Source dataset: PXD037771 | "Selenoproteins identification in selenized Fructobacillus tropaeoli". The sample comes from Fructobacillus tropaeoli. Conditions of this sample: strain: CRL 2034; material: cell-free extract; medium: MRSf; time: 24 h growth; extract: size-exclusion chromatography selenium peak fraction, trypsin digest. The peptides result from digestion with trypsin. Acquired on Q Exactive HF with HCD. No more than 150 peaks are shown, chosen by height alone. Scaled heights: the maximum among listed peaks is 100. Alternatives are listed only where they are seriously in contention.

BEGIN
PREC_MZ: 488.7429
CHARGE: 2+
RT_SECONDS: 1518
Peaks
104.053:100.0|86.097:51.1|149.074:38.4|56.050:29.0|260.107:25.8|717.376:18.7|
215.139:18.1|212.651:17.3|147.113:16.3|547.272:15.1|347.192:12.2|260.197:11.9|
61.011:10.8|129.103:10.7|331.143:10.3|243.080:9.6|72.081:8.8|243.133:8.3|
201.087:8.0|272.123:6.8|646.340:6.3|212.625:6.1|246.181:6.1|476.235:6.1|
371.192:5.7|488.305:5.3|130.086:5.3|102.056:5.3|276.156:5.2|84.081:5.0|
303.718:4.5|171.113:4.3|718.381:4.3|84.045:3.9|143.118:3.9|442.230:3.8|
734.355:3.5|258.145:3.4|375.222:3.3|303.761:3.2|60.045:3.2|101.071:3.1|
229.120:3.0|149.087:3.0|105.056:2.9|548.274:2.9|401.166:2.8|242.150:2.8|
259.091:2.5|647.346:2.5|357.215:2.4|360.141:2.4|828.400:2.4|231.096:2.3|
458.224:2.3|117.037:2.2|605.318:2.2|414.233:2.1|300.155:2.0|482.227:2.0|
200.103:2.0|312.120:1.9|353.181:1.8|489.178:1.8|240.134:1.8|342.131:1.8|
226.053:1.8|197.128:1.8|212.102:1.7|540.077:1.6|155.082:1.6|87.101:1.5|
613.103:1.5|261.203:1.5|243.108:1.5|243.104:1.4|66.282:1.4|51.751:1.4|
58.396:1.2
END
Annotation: 147.113 -> y1; 276.156 -> y2; 347.192 -> y3; 476.235 -> y4; 547.272 -> y5; 646.340 -> y6; 717.376 -> y7; 260.107 -> b2; 331.143 -> b3; 129.103 -> y1-H2O; 130.086 -> y1-NH3; 258.145 -> y2-H2O; 458.224 -> y4-H2O; 243.080 -> b2-NH3; 143.118 -> int. AV-CO; 171.113 -> int. AV; 200.103 -> int. QA; 201.087 -> int. AE; 242.150 -> int. AVA; 272.123 -> int. AEA; 300.155 -> int. VAE; 371.192 -> int. AVAE; 401.166 -> int. AEAE; 72.081 -> immonium V; 84.045 -> immonium E-H2O; 84.081 -> immonium K-NH3; 101.071 -> immonium Q; 102.056 -> immonium E; 104.053 -> immonium M; 105.056 -> immonium M+i; 548.274 -> y5+i; 647.346 -> y6+i; 718.381 -> y7+i
Putative peptide: MQAVAEAEK 0.99
PTMs: none | Formula: C40H69N11O15S | Theoretical neutral mass: 975.4695 Da | Intensity explained: 54% | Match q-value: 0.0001 | Protein: Pyruvate kinase (FTRO_0020520, A0A3F3GXP2) | Order not fixed by the main ion series: M1-Q2